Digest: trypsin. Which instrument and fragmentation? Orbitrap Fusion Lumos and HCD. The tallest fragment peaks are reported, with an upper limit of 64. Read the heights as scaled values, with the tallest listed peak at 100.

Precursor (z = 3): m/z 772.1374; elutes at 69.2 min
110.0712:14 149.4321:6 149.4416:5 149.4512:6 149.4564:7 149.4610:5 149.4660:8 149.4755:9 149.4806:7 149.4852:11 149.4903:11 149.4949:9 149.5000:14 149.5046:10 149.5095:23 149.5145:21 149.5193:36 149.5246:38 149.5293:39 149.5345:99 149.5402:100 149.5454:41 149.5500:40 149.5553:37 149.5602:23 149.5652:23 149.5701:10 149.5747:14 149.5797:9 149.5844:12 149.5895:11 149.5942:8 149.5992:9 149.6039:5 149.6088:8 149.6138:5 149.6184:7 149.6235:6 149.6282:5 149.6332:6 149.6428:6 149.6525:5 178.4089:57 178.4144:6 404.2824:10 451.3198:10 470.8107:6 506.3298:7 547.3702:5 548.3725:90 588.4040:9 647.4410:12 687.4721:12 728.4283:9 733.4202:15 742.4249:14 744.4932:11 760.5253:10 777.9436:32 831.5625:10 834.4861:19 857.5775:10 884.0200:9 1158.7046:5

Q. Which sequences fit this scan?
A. {"[+304.2071]-VALVGLTAETSHALVPK[+304.2071]": "very strong"}

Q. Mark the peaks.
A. 110.0712 imm(H) | 404.2824 b1 | 451.3198 y1 | 548.3725 y2 | 588.4040 b3 | 647.4410 y3 | 687.4721 b4 | 733.4202 b12-18^2 | 742.4249 b12^2 | 744.4932 b5 | 760.5253 y4 | 777.9436 b13^2 | 831.5625 y5 | 834.4861 b14^2 | 857.5775 b6 | 884.0200 b15^2 | 1158.7046 b9

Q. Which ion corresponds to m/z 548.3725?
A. What appears at m/z 548.3725 is y2, namely the last 2 residues (PK), charge 1+.